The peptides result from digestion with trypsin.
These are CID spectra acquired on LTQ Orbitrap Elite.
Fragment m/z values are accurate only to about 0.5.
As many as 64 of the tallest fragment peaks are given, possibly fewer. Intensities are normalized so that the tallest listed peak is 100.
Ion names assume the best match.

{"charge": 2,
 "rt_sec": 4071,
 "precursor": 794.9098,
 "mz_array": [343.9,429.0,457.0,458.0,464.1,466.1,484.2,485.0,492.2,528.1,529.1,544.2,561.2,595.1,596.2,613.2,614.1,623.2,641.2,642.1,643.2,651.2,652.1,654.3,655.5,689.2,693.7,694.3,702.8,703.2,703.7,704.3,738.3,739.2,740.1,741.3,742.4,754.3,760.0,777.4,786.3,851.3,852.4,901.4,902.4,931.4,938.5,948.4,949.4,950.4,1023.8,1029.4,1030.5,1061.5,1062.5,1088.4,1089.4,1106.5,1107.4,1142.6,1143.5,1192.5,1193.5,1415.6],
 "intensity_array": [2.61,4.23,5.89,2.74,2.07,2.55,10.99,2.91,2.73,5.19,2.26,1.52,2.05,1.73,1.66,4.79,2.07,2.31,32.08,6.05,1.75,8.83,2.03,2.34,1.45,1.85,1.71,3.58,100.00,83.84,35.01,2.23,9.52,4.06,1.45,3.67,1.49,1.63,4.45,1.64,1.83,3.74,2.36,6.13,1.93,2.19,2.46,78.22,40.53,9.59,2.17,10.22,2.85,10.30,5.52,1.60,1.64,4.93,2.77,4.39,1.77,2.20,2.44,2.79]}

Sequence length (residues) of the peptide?
Residue count: 14.

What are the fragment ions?
| m/z | ion |
|---|---|
| 466.1 | y3 |
| 528.1 | b5 |
| 529.1 | b5+i |
| 613.2 | a6 |
| 623.2 | b6-H2O |
| 641.2 | b6 |
| 642.1 | b6+i |
| 651.2 | y5 |
| 652.1 | y5+i |
| 654.3 | y11^2 |
| 702.8 | y12^2 |
| 738.3 | y6 or b7 |
| 931.4 | y8-NH3 |
| 938.5 | b9 |
| 948.4 | y8 |
| 949.4 | y8+i |
| 1061.5 | y9 |
| 1062.5 | y9+i |
| 1106.5 | b11-NH3 |
| 1107.4 | b11-NH3+i |
| 1192.5 | y10 |

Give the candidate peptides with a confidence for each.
{"LAPDMLPLSGQYQR": "99%"}

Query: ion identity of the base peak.
m/z 702.8, ion y12^2, the last 12 residues (PDMLPLSGQYQR), charge 2+.